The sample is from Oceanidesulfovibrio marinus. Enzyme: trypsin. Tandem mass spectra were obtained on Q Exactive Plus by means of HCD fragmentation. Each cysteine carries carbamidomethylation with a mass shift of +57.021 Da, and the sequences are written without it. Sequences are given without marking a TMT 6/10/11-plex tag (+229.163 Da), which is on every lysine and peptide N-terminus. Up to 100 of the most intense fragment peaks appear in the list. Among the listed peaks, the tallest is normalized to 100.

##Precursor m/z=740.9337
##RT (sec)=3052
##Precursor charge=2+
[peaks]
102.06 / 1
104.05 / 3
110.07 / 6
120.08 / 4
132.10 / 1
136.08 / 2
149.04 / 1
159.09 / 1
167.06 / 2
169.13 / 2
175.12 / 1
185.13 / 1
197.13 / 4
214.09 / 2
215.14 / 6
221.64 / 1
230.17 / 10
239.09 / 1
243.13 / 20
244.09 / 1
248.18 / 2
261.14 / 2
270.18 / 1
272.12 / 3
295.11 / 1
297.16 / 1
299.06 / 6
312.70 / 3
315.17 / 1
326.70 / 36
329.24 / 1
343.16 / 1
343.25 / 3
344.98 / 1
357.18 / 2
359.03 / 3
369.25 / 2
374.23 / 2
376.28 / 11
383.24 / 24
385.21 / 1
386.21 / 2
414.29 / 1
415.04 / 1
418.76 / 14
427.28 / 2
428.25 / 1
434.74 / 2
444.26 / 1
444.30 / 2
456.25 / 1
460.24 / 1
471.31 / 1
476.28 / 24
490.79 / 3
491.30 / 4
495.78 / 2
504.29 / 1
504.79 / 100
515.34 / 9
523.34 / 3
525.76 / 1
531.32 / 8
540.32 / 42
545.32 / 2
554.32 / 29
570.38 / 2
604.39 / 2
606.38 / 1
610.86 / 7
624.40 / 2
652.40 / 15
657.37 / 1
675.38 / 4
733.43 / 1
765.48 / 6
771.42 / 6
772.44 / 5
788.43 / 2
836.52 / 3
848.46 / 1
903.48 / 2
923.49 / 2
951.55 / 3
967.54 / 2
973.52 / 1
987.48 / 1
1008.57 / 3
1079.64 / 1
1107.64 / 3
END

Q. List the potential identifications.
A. {"ITAHLADGVLEL": 0.99}

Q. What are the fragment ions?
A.
132.10	y1
261.14	y2
374.23	y3
343.25	b1
444.30	b2
515.34	b3
652.40	b4
765.48	b5
836.52	b6
418.76	b6 2+
951.55	b7
476.28	b7 2+
1008.57	b8
504.79	b8 2+
1107.64	b9
554.32	b9 2+
610.86	b10 2+
675.38	b11 2+
243.13	y2-H2O
495.78	b8-H2O 2+
545.32	b9-H2O 2+
624.40	a4
1079.64	a9
185.13	internal LA
244.09	internal ADG
270.18	internal GVL
272.12	internal DGV
343.16	internal ADGV
357.18	internal LADG
385.21	internal DGVL
102.06	immonium E
110.07	immonium H
230.17	intact tag

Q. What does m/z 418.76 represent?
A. Ion: b6 2+. m/z: 418.76. Corresponds to the first 6 residues (ITAHLA), charge 2+.

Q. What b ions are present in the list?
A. b1, b2, b3, b4, b5, b6, b7, b8, b9, b10 and b11.

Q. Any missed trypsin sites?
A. No, none.